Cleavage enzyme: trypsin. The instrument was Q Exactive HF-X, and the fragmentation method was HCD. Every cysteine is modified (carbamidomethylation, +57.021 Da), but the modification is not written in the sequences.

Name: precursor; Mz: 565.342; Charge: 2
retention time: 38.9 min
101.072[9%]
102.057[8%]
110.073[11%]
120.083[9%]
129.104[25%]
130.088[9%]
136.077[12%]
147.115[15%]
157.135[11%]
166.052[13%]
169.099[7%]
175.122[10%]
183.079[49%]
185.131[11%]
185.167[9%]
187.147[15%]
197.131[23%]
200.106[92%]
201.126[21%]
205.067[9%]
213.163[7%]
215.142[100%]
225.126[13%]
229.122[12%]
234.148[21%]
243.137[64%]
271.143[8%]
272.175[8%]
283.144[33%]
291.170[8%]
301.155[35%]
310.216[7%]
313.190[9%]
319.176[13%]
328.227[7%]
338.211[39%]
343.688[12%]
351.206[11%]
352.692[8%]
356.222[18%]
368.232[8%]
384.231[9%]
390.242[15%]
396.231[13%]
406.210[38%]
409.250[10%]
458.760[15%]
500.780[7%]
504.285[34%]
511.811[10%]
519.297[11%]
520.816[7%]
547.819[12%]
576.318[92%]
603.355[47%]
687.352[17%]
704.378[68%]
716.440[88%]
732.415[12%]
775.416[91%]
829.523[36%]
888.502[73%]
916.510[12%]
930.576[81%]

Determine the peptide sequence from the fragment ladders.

The precursor's neutral mass is 1128.669 Da, given m/z 565.342 and charge 2+.

Take water plus a proton (19.018) as the start and read the y series from the C-terminus:
y1 147.115: +128.097 = K
y2 234.148: +87.033 = S
y ion 390.242: +156.094 = a gap consistent with R, or G + V
y ion 504.285: +114.043 = N
y ion 603.355: +99.070 = V
y ion 716.440: +113.085 = L/I
y ion 829.523: +113.083 = L/I
y ion 930.576: +101.053 = T
Beyond the last y ion, up to the whole peptide (MH+): 199.10 = a gap consistent with A + Q

We read the b series from the N-terminus, starting from a proton (1.007):
b2 200.106: +199.099 = a gap consistent with A + Q
b3 301.155: +101.049 = T

These singly charged ions give only part of the sequence: (199.099 Da)TLLVN(156.094 Da)SK. Each L may be isoleucine.

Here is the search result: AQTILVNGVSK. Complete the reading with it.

- AQ: calculated 199.096, observed 199.099
- GV: calculated 156.090, observed 156.094
Its calculated mass is 1128.650 Da, and the precursor gives 1128.669.

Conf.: firm
Fragment ions: 147.115 = y1 | 234.148 = y2 | 390.242 = y4 | 504.285 = y5 | 603.355 = y6 | 716.440 = y7 | 829.523 = y8 | 930.576 = y9 | 200.106 = b2 | 301.155 = b3 | 129.104 = y1-H2O | 130.088 = y1-NH3 | 520.816 = y10-H2O^2 | 183.079 = b2-NH3 | 283.144 = b3-H2O | 396.231 = b4-H2O | 271.143 = VNG internal | 310.216 = TIL-H2O internal | 328.227 = TIL internal | 384.231 = LVNG internal | 101.072 = imm Q